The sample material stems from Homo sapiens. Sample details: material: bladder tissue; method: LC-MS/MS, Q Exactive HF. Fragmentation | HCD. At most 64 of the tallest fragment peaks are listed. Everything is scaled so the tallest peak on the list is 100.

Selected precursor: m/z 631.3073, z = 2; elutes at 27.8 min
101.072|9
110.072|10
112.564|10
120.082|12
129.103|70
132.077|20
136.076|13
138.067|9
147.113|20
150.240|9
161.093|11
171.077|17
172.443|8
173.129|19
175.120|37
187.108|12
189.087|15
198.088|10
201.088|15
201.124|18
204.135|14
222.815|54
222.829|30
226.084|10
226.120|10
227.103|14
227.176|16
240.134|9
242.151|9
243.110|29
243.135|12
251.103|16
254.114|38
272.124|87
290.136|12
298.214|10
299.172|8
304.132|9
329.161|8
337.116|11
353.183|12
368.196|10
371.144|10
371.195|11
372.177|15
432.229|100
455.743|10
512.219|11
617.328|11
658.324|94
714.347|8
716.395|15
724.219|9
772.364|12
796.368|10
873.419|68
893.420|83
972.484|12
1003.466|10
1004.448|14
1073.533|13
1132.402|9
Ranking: {"STTVTNPEPMGK": 0.99}
Elemental formula: C52H88N14O20S
Error: -1.5 ppm
Cleavages seen: 8 of 11
Measured neutral mass: 1260.600 Da
Fragment assignments:
- y1-H2O, 129.10
- y1, 147.11
- a2, 161.09
- b2-H2O, 171.08
- y2-NH3, 187.11
- b2, 189.09
- y2, 204.14
- b3-H2O, 272.12
- b3, 290.14
- b4-H2O, 371.20
- y4, 432.23
- int PEPMG, 512.22
- y6, 658.32
- y7, 772.36
- y8, 873.42
- y9, 972.48
- y10, 1073.53